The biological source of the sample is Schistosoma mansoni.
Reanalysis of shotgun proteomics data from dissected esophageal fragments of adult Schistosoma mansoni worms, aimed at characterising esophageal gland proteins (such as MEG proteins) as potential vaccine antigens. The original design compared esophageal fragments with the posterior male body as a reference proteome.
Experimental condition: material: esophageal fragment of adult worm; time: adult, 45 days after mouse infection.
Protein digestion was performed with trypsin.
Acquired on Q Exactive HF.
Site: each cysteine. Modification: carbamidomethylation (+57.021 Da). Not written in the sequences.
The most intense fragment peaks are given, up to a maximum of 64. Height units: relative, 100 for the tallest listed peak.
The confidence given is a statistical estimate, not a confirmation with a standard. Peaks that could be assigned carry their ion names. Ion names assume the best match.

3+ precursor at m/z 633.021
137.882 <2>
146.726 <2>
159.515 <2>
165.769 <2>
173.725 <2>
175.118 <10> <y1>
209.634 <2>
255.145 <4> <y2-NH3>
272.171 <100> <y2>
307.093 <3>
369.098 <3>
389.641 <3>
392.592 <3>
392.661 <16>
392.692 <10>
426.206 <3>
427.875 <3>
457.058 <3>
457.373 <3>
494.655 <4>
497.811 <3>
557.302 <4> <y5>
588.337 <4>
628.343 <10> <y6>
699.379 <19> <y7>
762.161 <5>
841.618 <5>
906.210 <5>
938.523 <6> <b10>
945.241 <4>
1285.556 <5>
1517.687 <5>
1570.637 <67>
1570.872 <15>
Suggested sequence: AANPILSTVAFLAAAVDPR
Probability: 0.90
Next best: n/a
Theoretical neutral mass: 1896.0469 Da
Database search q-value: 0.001
Protein match: SWI/SNF complex-related (A0A3Q0KQ42)
Position in protein: 854-872
Taxon: Schistosoma mansoni
Observed mass: 1896.041 Da